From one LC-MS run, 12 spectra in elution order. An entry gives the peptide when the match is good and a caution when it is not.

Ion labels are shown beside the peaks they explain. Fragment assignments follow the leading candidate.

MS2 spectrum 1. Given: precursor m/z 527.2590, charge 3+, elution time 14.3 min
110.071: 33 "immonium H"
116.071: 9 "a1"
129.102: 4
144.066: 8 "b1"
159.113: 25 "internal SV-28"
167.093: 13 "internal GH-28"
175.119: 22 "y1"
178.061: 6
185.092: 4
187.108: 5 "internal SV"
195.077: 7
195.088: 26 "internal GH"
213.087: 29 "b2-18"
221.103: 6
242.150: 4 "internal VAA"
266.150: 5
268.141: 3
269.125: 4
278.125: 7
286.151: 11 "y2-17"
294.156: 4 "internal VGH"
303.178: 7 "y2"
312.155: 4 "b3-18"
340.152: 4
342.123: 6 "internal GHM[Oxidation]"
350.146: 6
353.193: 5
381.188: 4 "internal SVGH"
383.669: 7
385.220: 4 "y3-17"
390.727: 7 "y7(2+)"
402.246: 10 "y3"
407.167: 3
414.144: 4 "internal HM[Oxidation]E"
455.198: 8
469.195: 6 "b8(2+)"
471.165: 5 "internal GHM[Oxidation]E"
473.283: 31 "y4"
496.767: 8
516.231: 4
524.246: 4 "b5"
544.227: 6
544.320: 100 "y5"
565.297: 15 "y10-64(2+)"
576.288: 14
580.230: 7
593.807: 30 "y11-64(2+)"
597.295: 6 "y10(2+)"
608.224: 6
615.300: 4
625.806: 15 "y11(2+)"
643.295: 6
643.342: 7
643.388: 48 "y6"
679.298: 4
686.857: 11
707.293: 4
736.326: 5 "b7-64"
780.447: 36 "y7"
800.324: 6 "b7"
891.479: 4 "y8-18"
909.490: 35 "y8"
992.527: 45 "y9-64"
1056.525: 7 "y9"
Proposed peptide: [Acetyl]-TSVGHM[Oxidation]EHVAAVQR, probability 99%

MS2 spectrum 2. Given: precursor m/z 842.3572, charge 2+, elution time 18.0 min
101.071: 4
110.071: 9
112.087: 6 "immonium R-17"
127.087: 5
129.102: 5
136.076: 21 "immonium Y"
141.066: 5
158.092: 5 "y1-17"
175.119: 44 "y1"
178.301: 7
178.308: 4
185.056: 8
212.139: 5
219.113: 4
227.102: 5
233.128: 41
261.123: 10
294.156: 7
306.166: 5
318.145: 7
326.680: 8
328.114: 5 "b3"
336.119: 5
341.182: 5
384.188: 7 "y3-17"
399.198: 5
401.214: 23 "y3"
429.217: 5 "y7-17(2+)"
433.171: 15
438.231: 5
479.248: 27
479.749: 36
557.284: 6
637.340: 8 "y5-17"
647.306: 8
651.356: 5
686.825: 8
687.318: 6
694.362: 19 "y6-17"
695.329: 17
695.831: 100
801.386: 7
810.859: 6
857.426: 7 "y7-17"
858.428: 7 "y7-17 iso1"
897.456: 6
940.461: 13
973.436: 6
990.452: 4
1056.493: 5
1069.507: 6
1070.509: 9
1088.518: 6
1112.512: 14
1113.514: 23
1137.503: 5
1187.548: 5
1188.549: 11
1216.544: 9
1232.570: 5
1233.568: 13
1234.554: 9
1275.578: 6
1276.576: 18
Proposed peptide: DDPYGDM[Oxidation]YGPRPER, probability 60%

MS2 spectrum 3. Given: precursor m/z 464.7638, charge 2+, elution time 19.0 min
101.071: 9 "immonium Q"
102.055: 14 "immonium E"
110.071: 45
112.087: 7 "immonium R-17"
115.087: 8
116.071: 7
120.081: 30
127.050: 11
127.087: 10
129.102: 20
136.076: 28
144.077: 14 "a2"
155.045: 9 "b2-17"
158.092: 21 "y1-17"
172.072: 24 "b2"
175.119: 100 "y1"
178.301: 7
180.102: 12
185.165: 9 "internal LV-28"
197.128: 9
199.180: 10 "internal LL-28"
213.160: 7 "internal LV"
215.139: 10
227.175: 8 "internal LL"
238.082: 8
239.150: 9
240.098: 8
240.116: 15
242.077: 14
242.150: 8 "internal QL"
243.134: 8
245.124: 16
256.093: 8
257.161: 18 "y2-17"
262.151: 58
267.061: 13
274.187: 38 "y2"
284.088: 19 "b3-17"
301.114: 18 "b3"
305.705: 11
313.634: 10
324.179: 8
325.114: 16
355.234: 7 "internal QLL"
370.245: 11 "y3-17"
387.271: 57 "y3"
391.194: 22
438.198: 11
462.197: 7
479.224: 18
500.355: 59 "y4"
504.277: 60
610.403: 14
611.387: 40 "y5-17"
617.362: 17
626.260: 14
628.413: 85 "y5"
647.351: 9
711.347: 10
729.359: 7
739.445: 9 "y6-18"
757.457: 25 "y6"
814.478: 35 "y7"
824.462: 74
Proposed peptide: NGEQLLVR, probability 99%

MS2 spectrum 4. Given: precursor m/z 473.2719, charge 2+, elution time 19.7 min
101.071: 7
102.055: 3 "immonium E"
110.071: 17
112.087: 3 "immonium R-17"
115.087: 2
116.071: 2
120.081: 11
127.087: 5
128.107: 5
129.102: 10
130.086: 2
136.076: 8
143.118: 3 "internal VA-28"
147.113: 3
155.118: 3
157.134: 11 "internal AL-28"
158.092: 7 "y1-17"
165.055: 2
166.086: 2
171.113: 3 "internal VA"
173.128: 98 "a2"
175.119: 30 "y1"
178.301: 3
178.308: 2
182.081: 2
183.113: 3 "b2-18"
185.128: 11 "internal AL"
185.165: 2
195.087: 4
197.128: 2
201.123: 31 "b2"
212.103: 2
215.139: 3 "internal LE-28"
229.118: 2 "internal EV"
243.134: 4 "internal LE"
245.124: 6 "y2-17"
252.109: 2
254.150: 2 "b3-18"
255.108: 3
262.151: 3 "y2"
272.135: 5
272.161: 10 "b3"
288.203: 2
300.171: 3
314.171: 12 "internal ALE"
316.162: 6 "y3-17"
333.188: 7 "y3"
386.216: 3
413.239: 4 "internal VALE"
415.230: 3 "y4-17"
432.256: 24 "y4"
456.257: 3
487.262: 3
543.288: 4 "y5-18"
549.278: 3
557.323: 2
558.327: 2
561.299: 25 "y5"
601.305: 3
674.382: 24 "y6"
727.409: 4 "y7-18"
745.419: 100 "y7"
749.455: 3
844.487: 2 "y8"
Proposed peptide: TVALEVASR, probability 99%

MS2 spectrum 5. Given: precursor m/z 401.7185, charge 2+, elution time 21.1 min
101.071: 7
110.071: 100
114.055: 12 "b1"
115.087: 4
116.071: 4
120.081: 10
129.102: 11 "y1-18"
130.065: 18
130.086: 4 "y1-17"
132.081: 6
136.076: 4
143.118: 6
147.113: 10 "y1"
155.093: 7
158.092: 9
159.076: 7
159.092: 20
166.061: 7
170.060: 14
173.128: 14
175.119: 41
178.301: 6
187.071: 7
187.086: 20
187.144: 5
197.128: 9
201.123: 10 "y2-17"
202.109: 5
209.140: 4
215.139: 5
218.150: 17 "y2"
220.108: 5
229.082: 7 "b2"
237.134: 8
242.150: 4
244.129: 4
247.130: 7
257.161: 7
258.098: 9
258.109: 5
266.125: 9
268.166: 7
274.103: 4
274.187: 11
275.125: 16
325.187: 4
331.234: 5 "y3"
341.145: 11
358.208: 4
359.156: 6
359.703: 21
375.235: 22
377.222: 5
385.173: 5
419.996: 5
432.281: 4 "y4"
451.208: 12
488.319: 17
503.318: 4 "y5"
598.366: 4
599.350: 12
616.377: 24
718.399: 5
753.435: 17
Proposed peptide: [Acetyl]-ADAATIAK, probability 90%

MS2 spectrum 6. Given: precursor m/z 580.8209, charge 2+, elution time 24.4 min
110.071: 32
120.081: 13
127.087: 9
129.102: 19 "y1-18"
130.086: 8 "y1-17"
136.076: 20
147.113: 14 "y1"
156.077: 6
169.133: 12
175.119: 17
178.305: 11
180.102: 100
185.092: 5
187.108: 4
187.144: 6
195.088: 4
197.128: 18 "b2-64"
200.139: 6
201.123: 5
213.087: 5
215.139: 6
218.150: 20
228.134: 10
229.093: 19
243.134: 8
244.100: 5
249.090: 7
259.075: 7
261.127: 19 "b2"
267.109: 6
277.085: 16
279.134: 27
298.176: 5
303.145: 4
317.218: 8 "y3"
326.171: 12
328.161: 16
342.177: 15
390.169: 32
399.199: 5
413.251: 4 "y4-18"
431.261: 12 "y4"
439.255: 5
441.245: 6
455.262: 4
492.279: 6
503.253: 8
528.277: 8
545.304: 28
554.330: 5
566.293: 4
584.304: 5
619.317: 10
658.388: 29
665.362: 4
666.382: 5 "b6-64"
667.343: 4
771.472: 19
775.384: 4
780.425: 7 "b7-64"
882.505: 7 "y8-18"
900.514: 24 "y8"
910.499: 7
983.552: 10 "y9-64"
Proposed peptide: LM[Oxidation]NEILNGIK, probability 80%; LM[Oxidation]ENILNGIK, probability 5%

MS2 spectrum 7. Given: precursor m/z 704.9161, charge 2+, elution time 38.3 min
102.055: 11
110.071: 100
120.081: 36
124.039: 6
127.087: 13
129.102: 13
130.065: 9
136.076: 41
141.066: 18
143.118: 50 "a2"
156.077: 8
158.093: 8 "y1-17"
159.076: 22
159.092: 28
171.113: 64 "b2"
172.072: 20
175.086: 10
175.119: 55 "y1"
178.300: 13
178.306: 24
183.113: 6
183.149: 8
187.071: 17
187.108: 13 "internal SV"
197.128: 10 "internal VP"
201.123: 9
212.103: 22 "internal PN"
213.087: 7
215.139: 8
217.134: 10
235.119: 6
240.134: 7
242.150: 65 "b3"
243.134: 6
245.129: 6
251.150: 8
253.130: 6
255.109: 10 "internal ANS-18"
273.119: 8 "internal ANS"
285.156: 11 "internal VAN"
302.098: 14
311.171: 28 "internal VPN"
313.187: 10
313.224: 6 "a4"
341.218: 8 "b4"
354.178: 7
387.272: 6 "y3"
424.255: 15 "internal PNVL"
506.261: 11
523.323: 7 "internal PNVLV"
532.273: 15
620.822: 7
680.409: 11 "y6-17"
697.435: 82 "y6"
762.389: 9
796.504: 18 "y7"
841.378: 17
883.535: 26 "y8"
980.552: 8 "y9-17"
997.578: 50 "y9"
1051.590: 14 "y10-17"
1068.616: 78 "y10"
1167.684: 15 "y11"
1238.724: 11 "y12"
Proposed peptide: AVAVANSVPNVLVR, probability 99%

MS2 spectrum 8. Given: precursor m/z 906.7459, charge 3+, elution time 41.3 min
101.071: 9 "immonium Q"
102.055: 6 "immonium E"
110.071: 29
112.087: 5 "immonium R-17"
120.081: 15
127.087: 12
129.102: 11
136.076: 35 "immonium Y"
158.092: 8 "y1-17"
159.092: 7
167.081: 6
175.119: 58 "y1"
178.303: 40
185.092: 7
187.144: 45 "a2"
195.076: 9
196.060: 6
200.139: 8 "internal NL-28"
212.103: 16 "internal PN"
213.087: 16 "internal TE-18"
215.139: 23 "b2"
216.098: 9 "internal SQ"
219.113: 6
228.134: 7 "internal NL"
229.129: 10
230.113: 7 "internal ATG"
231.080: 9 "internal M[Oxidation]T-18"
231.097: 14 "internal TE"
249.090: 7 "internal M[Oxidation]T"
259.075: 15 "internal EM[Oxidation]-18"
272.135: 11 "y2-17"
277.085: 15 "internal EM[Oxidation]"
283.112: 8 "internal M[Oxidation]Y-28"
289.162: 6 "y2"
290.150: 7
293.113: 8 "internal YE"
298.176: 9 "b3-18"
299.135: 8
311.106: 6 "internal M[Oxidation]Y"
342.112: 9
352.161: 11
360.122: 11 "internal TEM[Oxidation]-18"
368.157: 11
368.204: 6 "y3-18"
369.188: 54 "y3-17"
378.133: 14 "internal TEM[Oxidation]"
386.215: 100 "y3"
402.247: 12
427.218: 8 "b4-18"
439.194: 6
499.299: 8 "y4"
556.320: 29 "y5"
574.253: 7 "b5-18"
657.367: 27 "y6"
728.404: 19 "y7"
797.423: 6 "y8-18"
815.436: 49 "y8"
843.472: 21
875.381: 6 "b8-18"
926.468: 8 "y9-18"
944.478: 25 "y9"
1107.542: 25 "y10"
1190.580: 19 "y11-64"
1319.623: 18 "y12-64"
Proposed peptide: TLTEM[Oxidation]TEASQNLEM[Oxidation]YESATGIPNR, probability 90%

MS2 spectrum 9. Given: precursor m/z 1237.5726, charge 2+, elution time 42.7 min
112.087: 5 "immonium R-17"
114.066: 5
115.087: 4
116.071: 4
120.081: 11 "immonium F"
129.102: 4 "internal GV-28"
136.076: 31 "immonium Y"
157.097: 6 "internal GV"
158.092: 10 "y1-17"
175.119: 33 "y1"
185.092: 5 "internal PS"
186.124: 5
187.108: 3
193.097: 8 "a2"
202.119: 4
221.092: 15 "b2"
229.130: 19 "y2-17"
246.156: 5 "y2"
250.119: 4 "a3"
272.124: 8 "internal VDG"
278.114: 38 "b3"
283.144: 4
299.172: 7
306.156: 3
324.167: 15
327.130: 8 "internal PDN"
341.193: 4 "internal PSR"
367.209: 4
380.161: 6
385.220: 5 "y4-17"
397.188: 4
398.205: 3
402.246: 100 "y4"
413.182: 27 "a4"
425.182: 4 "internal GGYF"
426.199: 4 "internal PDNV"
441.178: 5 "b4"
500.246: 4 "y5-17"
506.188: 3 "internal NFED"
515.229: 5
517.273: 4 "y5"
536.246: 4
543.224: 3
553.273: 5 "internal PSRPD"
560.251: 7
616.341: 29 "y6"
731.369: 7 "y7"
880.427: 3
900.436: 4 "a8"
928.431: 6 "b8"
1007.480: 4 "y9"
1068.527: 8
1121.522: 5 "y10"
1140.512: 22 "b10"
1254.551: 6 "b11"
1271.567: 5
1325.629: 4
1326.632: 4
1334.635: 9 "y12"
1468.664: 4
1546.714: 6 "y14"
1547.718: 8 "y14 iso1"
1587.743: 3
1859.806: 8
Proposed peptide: YGGYFPSRPDNVNFEDVDGVAR, probability 98%

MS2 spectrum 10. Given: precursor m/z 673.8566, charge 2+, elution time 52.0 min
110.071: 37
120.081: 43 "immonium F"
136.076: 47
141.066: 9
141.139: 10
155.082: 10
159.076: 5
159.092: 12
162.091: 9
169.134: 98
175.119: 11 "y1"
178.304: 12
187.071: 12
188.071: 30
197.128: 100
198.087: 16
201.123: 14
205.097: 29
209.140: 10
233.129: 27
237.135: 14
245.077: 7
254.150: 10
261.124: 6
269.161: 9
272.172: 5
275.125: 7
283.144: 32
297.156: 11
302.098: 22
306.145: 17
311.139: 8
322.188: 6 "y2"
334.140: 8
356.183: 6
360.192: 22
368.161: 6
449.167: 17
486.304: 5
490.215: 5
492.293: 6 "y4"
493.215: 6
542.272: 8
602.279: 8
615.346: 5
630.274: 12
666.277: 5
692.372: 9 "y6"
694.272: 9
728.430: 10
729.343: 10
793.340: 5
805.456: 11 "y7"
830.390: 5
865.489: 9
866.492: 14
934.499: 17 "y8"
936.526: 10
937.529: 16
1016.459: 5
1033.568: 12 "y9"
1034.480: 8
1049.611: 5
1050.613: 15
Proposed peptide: GGAGAVELAEAVFR, probability 90%

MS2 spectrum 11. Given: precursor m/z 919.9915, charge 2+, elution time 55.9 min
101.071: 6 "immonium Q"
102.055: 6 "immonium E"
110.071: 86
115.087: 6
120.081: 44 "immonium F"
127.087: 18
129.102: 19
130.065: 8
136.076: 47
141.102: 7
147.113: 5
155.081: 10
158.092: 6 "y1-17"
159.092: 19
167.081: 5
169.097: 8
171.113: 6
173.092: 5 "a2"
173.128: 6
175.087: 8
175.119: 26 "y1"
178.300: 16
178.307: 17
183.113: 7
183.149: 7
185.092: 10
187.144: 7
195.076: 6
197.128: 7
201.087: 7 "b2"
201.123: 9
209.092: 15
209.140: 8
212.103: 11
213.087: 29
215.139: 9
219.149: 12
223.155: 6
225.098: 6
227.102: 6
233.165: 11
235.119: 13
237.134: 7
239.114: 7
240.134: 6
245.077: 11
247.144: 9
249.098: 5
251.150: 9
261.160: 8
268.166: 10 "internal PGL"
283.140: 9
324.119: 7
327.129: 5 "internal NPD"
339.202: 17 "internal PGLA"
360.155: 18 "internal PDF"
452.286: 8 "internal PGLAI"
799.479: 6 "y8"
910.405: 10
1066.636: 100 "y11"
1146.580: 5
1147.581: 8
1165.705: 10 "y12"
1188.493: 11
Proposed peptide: AENPDFVPGLAIVQVGGR, probability 90%

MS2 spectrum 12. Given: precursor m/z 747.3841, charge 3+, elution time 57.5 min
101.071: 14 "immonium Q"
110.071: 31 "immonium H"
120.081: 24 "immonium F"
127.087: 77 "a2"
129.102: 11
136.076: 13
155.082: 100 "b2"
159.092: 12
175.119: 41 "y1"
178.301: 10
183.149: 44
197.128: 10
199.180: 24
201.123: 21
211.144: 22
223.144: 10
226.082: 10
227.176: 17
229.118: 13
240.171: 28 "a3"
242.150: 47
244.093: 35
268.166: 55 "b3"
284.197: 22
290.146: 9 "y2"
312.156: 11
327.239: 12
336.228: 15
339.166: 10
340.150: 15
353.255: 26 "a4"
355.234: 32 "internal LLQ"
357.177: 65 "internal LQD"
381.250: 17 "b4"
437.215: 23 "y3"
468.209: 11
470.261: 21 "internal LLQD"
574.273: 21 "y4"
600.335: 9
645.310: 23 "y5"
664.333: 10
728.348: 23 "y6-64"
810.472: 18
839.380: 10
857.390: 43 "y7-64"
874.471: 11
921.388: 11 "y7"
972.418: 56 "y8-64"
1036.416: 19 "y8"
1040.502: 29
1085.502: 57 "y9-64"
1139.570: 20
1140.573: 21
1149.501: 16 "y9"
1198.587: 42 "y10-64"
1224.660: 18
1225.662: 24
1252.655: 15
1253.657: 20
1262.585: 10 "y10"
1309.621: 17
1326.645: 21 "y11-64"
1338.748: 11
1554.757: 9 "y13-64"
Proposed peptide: GPILLQDIQLLDEM[Oxidation]AHFDR, probability 99%

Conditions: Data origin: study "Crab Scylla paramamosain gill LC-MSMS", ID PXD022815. The specimen is from Scylla paramamosain. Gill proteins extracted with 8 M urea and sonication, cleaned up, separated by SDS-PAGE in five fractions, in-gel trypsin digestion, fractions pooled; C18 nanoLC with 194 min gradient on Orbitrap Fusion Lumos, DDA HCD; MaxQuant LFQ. The proteins were cleaved with trypsin. Instrument: Orbitrap Fusion Lumos, HCD.